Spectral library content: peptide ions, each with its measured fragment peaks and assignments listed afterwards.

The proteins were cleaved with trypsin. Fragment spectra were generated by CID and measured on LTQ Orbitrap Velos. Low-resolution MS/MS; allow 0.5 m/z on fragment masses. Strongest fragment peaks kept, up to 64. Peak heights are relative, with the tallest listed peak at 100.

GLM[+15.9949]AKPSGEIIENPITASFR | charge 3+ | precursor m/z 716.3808
1242.7  7
1114.6  7 [b11 M+1]
1113.6  12 [b11]
1058.6  11
1035.6  9 [y9 M+1]
1034.5  21 [y9]
1017.5  10
1016.5  7 [y9-18]
1001.5  10 [b10 M+1]
1000.5  23 [b10]
989.4  7 [y18(2+)]
913.5  11 [b18(2+)]
906.5  21 [y8 M+1]
905.4  44 [y8]
896.6  21
895.6  63
888.4  7
887.2  11
871.0  12
870.2  26 [b17(2+)]
861.6  20
860.8  10
838.5  14
834.6  13 [b16(2+)]
820.4  23
803.4  32
802.4  15
792.4  23 [y7 M+1]
791.5  62 [y7]
785.3  10
784.3  18
726.4  25
725.5  65
707.2  18
704.9  26
699.3  10
698.3  10
694.4  9 [y6]
691.4  8
690.3  31
689.2  16
679.0  57 [b13(2+)]
672.3  10
670.5  13
659.9  9
659.2  9
658.4  9
622.0  38 [b12(2+)]
613.4  25
612.4  100
597.4  12
581.3  20 [y5]
565.5  8 [y10-18(2+)]
557.4  21 [b11(2+)]
537.2  17
520.2  8
519.3  9
517.4  17 [b5]
500.8  16 [b10(2+)]
480.2  9 [y4]
453.2  7 [y8(2+)]
416.2  7
409.2  20 [y3]
396.3  18 [y7(2+)]
Probability: 90%

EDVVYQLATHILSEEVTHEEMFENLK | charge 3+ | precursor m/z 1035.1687
1480.5  6
1479.5  13 [b25(2+)]
1423.7  9
1423.0  14 [b24(2+)]
1382.8  11
1381.9  17
1381.0  18 [y23(2+)]
1366.9  7
1366.0  17 [b23(2+)]
1332.8  14
1332.2  53
1331.5  100 [y22(2+)]
1322.9  8
1322.2  6 [y22-18(2+)]
1314.0  6
1301.5  10 [b22(2+)]
1278.7  8 [y10 M+1]
1277.6  19 [y10]
1258.5  6
1256.5  5
1250.8  14
1250.1  31 [y21(2+)]
1241.8  23
1241.1  25
1228.6  7
1227.9  22 [b21(2+)]
1218.9  10
1186.8  22
1185.9  60 [y20(2+)]
1177.5  18 [y9 M+1]
1176.7  26 [y9]
1163.5  6
1162.4  14 [b20(2+)]
1153.8  9
1130.2  17
1129.3  55 [y19(2+)]
1098.7  7
1098.0  10 [b19(2+)]
1094.7  14
1093.9  35 [y18(2+)]
1084.9  5
1024.2  7 [b18-18(2+)]
1023.5  8
1020.3  5 [b9 M+1]
1019.3  7 [b9]
974.8  10 [y16(2+)]
954.6  13
953.9  16 [y24(3+)]
942.2  6
922.0  6
921.2  21 [y23(3+)]
918.2  11 [y15(2+)]
915.2  5
910.7  11
888.1  50 [y22(3+)]
881.9  7
876.4  8
861.7  11 [y14(2+)]
827.7  6
790.7  8
781.4  8 [y6]
650.5  6 [y5]
589.4  6
588.7  7
Probability: 99%